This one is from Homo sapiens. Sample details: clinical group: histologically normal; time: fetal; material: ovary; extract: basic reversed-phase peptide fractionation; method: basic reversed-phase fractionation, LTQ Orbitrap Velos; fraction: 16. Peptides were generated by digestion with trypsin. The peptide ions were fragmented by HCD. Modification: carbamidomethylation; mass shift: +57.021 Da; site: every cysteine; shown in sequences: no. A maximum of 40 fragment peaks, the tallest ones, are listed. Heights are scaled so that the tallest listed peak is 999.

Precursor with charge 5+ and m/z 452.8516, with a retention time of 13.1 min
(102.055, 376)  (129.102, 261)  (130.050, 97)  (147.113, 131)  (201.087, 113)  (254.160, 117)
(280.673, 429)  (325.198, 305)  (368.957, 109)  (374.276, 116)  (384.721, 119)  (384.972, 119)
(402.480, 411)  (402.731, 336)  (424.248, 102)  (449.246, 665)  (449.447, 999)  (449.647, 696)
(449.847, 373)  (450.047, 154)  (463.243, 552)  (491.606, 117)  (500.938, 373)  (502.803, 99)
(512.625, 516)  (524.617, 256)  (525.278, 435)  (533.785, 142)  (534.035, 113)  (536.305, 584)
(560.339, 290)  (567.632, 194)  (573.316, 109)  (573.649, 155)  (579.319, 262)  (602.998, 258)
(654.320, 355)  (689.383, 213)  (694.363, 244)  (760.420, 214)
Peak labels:
147.113	y1 +K
374.276	y3 +KV
560.339	y5 +GE
280.673	y5++
689.383	y6 +E
760.420	y7 +A
512.625	y13+++
536.305	y14+++ +A
579.319	y15+++ +E
602.998	y16+++ +A
254.160	b2 +RP
325.198	b3 +A
525.278	b5 +EA
654.320	b6 +E
694.363	b12++
463.243	b12+++
500.938	b13+++ +I
524.617	b14+++ +A
567.632	b15+++ +E
129.102	y1-H2O
449.246	prec-H2O^5
449.447	prec-NH3^5
201.087	int AE
102.055	imm(E)
449.647	prec-NH3^5 iso1
449.847	prec-NH3^5 iso2
450.047	prec-NH3^5 iso3
Candidate sequences:
1. RPAEAEAHRIQQIAEGEKVK [99%]
PTMs: none
Molecular formula: C96H162N32O31
Error: +5.8 ppm
Explained intensity: 82%
Bond coverage: 12 of 19
Protein match: Flotillin-2 (FLOT2, Q14254)
Residues: 288-307
Precursor neutral mass: 2259.222 Da
Residues the ladder does not order: R1-P2, H8-Q12, G16-E17, K18-V19